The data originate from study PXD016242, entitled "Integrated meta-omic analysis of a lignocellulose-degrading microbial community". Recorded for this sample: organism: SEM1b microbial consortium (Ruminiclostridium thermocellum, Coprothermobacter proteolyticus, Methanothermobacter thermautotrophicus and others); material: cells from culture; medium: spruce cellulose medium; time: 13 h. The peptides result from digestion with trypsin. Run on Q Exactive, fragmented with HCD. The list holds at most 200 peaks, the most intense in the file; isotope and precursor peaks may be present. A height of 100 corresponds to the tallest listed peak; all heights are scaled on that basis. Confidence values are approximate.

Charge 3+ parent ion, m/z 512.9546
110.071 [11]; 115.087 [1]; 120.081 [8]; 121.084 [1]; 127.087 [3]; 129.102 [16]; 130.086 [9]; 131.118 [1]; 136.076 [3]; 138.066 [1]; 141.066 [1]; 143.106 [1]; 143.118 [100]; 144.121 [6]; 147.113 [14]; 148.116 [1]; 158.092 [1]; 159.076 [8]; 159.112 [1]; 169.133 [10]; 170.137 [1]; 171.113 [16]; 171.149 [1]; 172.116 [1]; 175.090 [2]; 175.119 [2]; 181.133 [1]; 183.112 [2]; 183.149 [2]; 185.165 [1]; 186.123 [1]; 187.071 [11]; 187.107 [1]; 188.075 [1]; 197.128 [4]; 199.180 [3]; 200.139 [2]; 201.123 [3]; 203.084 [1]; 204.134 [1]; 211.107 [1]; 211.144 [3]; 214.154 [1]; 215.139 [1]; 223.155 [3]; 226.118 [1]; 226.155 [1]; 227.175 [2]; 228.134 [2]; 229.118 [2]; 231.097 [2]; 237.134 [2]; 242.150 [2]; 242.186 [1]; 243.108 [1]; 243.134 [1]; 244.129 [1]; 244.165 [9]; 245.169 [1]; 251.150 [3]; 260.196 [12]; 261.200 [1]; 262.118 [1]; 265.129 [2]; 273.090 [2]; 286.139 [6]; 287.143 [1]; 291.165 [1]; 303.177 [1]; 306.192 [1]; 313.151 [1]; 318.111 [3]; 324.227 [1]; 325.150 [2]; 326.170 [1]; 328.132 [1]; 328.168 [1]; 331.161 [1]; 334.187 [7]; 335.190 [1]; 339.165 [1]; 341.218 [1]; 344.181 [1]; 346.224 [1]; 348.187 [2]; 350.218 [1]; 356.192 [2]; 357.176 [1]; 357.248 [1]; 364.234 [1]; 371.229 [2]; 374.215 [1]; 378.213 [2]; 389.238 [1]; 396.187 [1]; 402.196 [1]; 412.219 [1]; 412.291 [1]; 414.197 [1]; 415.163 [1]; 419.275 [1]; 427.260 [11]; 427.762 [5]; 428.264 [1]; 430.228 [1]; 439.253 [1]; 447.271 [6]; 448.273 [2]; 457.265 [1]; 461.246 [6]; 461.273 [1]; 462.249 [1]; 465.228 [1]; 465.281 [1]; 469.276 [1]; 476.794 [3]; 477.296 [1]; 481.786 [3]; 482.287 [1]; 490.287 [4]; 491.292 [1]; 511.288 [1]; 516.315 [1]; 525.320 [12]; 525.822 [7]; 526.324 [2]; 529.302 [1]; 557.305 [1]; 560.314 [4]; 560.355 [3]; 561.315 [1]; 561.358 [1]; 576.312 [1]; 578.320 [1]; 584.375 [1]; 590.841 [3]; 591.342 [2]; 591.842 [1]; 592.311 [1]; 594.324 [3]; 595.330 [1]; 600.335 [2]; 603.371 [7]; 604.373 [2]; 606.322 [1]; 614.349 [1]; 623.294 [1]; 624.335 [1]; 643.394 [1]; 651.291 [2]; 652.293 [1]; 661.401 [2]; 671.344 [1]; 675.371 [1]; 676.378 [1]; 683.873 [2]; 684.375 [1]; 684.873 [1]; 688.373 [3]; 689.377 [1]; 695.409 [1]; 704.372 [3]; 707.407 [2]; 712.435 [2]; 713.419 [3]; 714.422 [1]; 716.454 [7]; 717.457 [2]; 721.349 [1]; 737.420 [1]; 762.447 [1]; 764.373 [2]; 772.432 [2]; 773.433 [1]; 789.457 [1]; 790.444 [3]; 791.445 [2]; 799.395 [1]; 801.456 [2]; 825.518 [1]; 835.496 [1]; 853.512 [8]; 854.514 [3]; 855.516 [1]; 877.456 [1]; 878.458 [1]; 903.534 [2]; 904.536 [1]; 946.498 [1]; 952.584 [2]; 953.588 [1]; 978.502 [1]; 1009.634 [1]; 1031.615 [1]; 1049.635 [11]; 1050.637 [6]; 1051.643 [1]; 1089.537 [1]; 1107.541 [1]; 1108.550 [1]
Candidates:
- GIDAMPVHIITELK (confidence 0.99)
Formula: C69H117N17O20S | Calculated monoisotopic mass: 1535.8382 Da | Mass error: +2.5 ppm | Intensity explained: 71% | Backbone bonds with an ion: 12 of 13 | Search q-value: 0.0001 | Protein match: Bifunctional glucose-6-phosphate/mannose-6-phosphate isomerase C-terminal domain-containing protein (COPRO5265_1302, B5YA06) | Protein's organism: Coprothermobacter proteolyticus
Peak labels: 110.071: H immonium, 129.102: y1-H2O, 130.086: y1-NH3, 143.118: a2, 144.121: a2 isotope, 147.113: y1, 148.116: y1 isotope, 159.076: int(DA-CO), 169.133: int(PV-CO), 170.137: int(PV-CO) isotope, 171.113: b2, 172.116: b2 isotope, 175.090: int(AM-CO), 187.071: int(DA), 188.075: int(DA) isotope, 197.128: int(PV), 199.180: int(II-CO), 201.123: int(ID-CO), 203.084: int(AM), 215.139: int(IT), 223.155: int(HI-CO), 227.175: int(II), 229.118: int(ID), 231.097: int(TE), 237.134: y4-NH3++, 242.186: y2-H2O, 243.134: int(EL), 251.150: int(HI), 260.196: y2, 261.200: y2 isotope, 286.139: b3, 287.143: b3 isotope, 318.111: int(DAM), 326.170: int(ITE-H2O), 328.168: int(MPV), 334.187: int(PVH), 335.190: int(PVH) isotope, 339.165: b4-H2O, 344.181: int(ITE), 350.218: y6-NH3++, 357.176: b4, 364.234: int(HII), 371.229: y3-H2O, 389.238: y3, 402.196: b8-H2O++, 415.163: int(DAMP), 427.260: y7++, 427.762: y7++ isotope, 428.264: y7++ 2nd isotope, 447.271: int(PVHI), 448.273: int(PVHI) isotope, 457.265: int(IITE), 465.228: int(MPVH), 465.281: int(HIIT), 476.794: y8++, 477.296: y8++ isotope, 490.287: y4, 491.292: y4 isotope, 516.315: y9-H2O++, 525.320: y9++, 525.822: y9++ isotope, 526.324: y9++ 2nd isotope, 560.355: int(PVHII), 561.358: int(PVHII) isotope, 590.841: y10++, 591.342: y10++ isotope, 591.842: y10++ 2nd isotope, 603.371: y5, 604.373: y5 isotope, 661.401: int(PVHIIT), 683.873: y12++, 684.375: y12++ isotope, 684.873: y12++ 2nd isotope, 716.454: y6, 717.457: y6 isotope, 835.496: y7-H2O, 853.512: y7, 854.514: y7 isotope, 855.516: y7 2nd isotope, 952.584: y8, 953.588: y8 isotope, 1031.615: y9-H2O, 1049.635: y9, 1050.637: y9 isotope, 1051.643: y9 2nd isotope
Probably mixed in: VSDKVALLQNLLPK (3+), giving 187.107: b2, 244.165: y2, 357.248: y3, 430.228: b4, 584.375: y5, 600.335: b6, 712.435: y6, 713.419: b7, 825.518: y7, 1009.634: y9